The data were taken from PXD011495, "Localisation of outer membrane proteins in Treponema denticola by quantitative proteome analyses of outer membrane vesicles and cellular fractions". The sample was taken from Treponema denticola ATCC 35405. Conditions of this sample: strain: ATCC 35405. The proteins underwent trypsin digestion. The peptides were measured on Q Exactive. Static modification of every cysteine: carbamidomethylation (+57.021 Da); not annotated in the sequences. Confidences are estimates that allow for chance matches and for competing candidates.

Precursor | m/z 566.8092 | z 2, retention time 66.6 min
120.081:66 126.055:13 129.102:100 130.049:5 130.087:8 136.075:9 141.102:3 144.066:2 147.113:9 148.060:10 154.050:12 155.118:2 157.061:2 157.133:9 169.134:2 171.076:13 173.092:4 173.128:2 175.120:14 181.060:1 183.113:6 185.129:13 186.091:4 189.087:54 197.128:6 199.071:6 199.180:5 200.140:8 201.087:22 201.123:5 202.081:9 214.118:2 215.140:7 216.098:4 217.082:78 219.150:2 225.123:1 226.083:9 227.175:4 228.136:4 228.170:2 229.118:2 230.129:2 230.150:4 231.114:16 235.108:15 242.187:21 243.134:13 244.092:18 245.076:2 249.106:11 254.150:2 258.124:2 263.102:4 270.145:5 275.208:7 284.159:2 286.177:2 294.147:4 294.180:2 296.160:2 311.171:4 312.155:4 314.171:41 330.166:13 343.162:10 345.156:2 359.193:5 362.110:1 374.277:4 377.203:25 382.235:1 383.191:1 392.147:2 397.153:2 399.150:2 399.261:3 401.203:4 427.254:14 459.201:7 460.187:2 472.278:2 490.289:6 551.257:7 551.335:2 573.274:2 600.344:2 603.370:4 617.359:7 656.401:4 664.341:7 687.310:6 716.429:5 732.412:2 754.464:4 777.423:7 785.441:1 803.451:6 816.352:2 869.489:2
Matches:
- SEIAELLKTE | 99%
Theoretical neutral mass: 1131.6023 Da | Explained intensity: 33% | From protein: Ankyrin repeat protein (TDE_2693, Q73J83) | Measured neutral mass: 1131.604 Da | Stretches of unproven order: S1-E2
Annotated peaks:
mz,ion
130.049,y1-H2O
148.060,y1
189.087,a2
199.071,b2-H2O
217.082,b2
249.106,y2
296.160,int. EIA-H2O
312.155,b3-H2O
314.171,int. EIA
330.166,b3
359.193,y3-H2O
377.203,y3
383.191,b4-H2O
401.203,b4
427.254,int. IAEL
472.278,y4-H2O
490.289,y4
603.370,y5
732.412,y6
785.441,y7-H2O
803.451,y7